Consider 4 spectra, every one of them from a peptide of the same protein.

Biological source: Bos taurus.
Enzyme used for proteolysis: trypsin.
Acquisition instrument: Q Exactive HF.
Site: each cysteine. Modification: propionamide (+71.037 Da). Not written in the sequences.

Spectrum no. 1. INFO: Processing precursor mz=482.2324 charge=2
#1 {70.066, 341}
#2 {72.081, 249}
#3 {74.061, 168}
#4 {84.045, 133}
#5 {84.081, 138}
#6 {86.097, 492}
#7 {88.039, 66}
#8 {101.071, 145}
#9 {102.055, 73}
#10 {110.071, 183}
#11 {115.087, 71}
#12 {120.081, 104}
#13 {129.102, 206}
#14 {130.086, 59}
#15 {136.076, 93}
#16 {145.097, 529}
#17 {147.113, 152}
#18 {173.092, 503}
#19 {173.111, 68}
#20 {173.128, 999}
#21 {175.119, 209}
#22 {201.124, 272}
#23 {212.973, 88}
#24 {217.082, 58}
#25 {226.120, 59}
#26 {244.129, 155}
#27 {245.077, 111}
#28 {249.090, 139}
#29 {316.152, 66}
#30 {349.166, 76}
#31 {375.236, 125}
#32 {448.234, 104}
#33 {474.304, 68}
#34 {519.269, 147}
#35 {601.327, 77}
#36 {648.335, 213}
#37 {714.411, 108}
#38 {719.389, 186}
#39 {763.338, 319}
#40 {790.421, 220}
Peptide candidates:
#1 SLDEAVCR (almost certain)
Matched peaks: y1+ +R (175.119), y2+ +C (349.166), y3+ +V (448.234), y4+ +A (519.269), y6+ +DE (763.338), b2+ +SL (201.124), b3+ +D (316.152), a2+ (173.128), immonium V (72.081), immonium E-H2O (84.045), immonium L/I (86.097), immonium D (88.039), immonium E (102.055)

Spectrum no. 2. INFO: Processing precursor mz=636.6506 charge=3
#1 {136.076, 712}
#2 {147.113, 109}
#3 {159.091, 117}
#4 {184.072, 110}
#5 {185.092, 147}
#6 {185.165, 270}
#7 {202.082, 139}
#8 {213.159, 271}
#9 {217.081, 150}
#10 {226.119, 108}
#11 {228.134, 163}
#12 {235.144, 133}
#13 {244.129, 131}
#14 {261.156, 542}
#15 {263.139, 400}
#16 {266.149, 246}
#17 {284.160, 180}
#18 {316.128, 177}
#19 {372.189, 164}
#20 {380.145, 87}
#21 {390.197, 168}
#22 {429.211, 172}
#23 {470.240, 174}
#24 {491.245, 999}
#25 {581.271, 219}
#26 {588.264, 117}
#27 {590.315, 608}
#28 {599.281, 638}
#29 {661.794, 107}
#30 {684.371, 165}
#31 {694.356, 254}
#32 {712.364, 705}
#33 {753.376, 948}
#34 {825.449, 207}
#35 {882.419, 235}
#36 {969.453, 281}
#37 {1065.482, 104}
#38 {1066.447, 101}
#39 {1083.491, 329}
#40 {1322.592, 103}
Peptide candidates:
#1 PSVWELLNSEYVTENK (almost certain)
Matched peaks: y1+ +K (147.113), y2+ +N (261.156), y3+ +E (390.197), y4+ +T (491.245), y5+ +V (590.315), y6+ +Y (753.376), y7+ +E (882.419), y8+ +S (969.453), y9+ +N (1083.491), b2+ +PS (185.092), b3+ +V (284.160), b4+ +W (470.240), b5+ +E (599.281), b6+ +L (712.364), b7+ +L (825.449), y2-NH3+ (244.129), y3-H2O+ (372.189), y9-H2O+ (1065.482), b3-H2O+ (266.149), b5-H2O+ (581.271), b6-H2O+ (694.356), a6+ (684.371), internal-NS-H2O (184.072), internal-NS (202.082), internal-SE (217.081), internal-LN (228.134), internal-YV-CO (235.144), internal-YV (263.139), internal-WE (316.128), internal-SEY (380.145), internal-WEL (429.211), immonium Y (136.076), immonium W (159.091)

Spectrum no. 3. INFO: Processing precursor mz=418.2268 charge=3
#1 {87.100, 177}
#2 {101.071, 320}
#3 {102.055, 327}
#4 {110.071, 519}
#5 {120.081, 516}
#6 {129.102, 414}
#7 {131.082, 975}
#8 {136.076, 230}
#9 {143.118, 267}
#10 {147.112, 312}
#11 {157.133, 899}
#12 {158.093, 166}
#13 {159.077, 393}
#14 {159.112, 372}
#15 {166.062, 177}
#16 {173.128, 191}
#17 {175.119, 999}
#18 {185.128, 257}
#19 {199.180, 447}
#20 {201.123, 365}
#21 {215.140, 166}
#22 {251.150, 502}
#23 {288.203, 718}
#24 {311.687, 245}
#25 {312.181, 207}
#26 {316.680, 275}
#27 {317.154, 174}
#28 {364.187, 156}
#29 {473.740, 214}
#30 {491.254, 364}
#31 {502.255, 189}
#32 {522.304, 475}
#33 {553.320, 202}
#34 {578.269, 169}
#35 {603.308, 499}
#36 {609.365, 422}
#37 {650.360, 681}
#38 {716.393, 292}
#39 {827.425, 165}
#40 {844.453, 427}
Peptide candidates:
#1 SALHQLGEELR (almost certain)
Matched peaks: y1+ +R (175.119), y2+ +L (288.203), y5+ +GEE (603.308), y6+ +L (716.393), y7+ +Q (844.453), y8++ +H (491.254), b2+ +SA (159.077), b6+ (650.360), y1-NH3+ (158.093), y7-NH3+ (827.425), b6-H2O++ (316.680), a2+ (131.082), internal-AL-CO (157.133), internal-AL (185.128), internal-LH (251.150), immonium Q (101.071), immonium E (102.055), immonium H (110.071)

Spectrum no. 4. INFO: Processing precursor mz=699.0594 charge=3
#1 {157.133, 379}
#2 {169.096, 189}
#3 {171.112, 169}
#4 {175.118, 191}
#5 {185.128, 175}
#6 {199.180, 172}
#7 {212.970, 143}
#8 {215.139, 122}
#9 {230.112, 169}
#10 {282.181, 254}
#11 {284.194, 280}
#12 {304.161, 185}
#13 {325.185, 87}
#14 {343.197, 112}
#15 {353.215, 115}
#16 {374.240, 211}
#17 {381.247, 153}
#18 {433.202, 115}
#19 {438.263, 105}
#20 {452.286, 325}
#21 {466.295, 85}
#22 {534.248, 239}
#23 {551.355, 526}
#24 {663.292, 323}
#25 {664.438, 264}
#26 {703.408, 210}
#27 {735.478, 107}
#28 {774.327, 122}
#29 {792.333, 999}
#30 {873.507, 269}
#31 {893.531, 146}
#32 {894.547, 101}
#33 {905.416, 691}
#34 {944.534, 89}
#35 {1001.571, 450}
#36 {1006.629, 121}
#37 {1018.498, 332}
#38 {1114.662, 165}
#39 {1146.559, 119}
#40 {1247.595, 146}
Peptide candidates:
#1 ALPALVAVLTQLIEETEER (almost certain)
Matched peaks: y1+ +R (175.118), y2+ +E (304.161), y3+ +E (433.202), y4+ +T (534.248), y5+ +E (663.292), y6+ +E (792.333), y7+ +I (905.416), y8+ +L (1018.498), y9+ +Q (1146.559), y10+ +T (1247.595), b2+ +AL (185.128), b3+ +P (282.181), b4+ +A (353.215), b5+ +L (466.295), b8+ +VAV (735.478), y6-H2O+ (774.327), a2+ (157.133), internal-PA (169.096), internal-VA (171.112), internal-LT (215.139), internal-TQ (230.112), internal-ALV (284.194), internal-LTQ-H2O (325.185), internal-LTQ (343.197), internal-PALV (381.247), internal-PALVA (452.286), internal-PALVAV (551.355)

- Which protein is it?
  Epiplakin 1 (EPPK1, A0A3Q1LMV9).